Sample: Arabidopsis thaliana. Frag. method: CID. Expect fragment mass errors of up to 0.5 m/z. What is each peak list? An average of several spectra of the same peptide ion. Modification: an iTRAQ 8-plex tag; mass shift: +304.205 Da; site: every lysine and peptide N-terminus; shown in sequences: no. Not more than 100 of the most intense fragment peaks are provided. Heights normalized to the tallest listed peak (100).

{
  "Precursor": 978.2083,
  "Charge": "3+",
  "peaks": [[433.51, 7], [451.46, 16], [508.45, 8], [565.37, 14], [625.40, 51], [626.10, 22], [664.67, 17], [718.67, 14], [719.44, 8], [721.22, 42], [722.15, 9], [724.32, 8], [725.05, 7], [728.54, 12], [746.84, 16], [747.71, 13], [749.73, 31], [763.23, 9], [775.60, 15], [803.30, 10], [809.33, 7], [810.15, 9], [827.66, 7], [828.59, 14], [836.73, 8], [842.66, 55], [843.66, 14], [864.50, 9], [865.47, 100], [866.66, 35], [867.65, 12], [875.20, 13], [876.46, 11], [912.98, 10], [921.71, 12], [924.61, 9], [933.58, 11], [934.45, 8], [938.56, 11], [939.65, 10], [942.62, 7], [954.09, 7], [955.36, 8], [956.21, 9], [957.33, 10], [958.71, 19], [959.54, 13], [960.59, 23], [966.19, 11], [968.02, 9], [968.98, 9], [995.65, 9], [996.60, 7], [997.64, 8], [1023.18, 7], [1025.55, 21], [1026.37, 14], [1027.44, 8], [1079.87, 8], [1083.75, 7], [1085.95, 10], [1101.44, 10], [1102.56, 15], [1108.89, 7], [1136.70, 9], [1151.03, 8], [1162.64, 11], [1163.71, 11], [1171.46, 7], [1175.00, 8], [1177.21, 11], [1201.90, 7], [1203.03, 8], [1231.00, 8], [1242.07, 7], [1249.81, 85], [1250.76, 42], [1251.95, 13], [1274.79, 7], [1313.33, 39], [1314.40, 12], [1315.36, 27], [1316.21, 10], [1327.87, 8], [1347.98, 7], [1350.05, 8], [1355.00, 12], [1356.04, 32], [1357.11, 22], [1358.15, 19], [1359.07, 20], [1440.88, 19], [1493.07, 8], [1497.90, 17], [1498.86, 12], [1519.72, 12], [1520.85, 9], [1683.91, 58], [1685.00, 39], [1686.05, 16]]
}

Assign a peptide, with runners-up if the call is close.
1) MLLLYFNQIGWPSSLPTSEK, probability 99%

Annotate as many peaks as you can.
451.46 y1
865.47 y5
1249.81 y9
625.40 y9++
718.67 y10++
1493.07 y11
746.84 y11++
924.61 y14++
1079.87 y16++
775.60 b4
938.56 b5
1327.87 b8
1440.88 b9
721.22 b9++
1497.90 b10
749.73 b10++
1683.91 b11
842.66 b11++
1177.21 b18++
960.59 y6-H2O
866.66 y5 isotope
1250.76 y9 isotope
1498.86 b10 isotope
1685.00 b11 isotope